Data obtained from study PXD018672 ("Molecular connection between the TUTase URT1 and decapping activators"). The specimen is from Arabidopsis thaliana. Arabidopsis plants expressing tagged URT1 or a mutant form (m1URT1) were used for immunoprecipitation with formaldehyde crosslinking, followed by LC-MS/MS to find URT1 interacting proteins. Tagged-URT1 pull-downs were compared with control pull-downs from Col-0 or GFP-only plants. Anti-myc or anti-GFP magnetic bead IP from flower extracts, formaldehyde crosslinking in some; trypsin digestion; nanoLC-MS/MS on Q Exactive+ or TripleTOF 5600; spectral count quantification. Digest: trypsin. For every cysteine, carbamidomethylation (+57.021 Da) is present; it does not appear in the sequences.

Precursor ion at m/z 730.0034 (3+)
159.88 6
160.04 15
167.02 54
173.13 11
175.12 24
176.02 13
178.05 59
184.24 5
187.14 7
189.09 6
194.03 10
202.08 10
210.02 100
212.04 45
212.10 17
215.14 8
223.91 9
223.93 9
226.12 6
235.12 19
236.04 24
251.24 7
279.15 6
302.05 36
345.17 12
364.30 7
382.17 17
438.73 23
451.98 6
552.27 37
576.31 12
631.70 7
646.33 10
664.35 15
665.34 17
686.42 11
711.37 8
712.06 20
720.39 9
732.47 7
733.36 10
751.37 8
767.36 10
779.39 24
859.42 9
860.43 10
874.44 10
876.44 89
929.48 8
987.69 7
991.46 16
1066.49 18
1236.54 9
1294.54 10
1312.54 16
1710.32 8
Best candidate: HPQSTLSNSNMDPNLSH[Oxidation]HR, probability 35%; else HPQSTLSNSNMDPNLSHH[Oxidation]R, probability 35%
Localization is not certain.
Precursor neutral mass: 2186.988 Da
Fragment assignments, assuming the first: {"175.12": "y1", "235.12": "b2", "345.17": "b3-H2O", "438.73": "y7 2+", "552.27": "y4", "646.33": "b6-H2O", "664.35": "b6", "665.34": "y5", "733.36": "b7-H2O", "751.37": "b7", "779.39": "y6", "859.42": "y7-NH3", "876.44": "y7", "991.46": "y8", "1066.49": "b10", "1236.54": "y10", "1294.54": "b12-H2O", "1312.54": "b12"}